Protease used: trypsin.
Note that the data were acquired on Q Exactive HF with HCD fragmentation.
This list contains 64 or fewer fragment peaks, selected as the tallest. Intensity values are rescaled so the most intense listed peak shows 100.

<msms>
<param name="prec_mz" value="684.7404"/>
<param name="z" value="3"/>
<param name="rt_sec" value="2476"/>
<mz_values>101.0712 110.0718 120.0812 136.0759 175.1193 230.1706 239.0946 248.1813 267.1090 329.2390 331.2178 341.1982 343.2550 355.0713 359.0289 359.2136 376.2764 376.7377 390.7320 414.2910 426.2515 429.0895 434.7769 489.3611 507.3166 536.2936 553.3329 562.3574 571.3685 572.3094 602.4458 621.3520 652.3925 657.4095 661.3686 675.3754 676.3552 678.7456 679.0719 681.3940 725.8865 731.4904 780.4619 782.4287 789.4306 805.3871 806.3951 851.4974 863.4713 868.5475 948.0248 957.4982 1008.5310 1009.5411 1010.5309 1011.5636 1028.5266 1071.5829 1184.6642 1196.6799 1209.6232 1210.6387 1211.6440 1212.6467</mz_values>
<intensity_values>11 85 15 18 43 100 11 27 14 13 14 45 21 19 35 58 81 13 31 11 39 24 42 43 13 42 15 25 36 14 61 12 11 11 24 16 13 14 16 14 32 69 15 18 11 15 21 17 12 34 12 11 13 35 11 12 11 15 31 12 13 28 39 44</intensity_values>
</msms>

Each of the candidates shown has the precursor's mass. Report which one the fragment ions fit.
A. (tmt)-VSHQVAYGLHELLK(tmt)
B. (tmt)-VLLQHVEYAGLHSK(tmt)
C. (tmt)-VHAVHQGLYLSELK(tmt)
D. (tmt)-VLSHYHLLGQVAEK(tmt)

Candidate A.

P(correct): 99%
Peaks accounted for:
ion	m/z
immonium Q	101.07
immonium H	110.07
immonium Y	136.08
tag ion	230.17
int HE	267.11
b1	329.24
b4²⁺	341.20
y1	376.28
b5²⁺	390.73
b6²⁺	426.25
y5²⁺	434.78
y2	489.36
b8²⁺	536.29
b3	553.33
y3	602.45
b10²⁺	661.37
b4	681.39
b11²⁺	725.89
y4	731.49
b5	780.46
b12²⁺	782.43
b6	851.50
y5	868.55
b8	1071.58
b9	1184.66